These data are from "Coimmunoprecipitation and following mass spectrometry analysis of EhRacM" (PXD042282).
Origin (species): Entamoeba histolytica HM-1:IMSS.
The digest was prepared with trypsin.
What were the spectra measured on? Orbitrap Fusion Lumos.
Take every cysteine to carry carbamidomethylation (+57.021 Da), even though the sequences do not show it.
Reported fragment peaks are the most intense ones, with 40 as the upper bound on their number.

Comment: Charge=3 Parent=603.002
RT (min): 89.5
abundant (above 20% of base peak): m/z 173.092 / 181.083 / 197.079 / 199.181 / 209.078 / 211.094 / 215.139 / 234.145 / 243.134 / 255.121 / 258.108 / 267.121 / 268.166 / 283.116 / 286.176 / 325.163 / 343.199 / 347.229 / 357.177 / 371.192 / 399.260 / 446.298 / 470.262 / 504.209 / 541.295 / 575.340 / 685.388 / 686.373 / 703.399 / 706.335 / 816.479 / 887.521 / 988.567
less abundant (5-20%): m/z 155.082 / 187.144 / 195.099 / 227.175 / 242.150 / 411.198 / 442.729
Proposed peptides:
1. ATIIEAGYTALQEVISK: 99%
Explained intensity: 77%
Cleavages seen: 11 of 16
Source protein: Peptidase, putative (EHI_175020, C4LZM7)
Position in protein: 171-187
Taxon: Entamoeba histolytica
Neutral mass: 1805.984 Da
Residues the ladder does not order: A1-T2, E5-Y8, S16-K17
Fragment annotation: b2-H2O at 155.082; b2 at 173.092; internal-II-CO at 199.181; y4-NH3^2 at 215.139; internal-II at 227.175; y2 at 234.145; internal-LQ at 242.150; internal-IE at 243.134; internal-QE at 258.108; b3-H2O at 268.166; b3 at 286.176; y6-H2O^2 at 343.199; y3 at 347.229; internal-QEV at 357.177; internal-LQE at 371.192; b4 at 399.260; y4 at 446.298; internal-LQEV at 470.262; y5 at 575.340; y6-H2O at 685.388; y6-NH3 at 686.373; y6 at 703.399; y7 at 816.479; y8 at 887.521; y9 at 988.567